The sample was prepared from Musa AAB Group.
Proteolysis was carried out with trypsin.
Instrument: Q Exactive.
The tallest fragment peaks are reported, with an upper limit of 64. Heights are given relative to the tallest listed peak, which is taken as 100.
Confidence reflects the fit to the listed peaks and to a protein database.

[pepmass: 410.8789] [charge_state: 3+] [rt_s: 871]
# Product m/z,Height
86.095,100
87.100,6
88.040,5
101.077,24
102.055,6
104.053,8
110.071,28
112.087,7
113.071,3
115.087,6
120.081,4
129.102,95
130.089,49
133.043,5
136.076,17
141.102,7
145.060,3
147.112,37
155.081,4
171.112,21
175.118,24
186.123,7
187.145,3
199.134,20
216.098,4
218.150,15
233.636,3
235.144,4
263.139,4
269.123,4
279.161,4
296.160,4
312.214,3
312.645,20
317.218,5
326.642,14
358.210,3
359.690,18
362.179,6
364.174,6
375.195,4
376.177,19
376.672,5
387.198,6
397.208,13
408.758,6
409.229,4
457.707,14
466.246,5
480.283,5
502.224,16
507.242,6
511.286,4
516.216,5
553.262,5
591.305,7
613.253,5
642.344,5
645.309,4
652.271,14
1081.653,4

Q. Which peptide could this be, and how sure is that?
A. DRENHVYVAK, high

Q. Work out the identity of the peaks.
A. 129.102 is y(1)-H2O, 130.089 is y(1)-NH3, 147.112 is y(1), 110.071 is imm(H), 376.177 is b(6)^2, 136.076 is imm(Y), 218.150 is y(2), 652.271 is b(5), 326.642 is b(5)^2, 457.707 is b(7)^2, 112.087 is imm(R-NH3), 507.242 is b(8)^2, 102.055 is imm(E), 88.040 is a(1), 480.283 is y(4), 317.218 is y(3)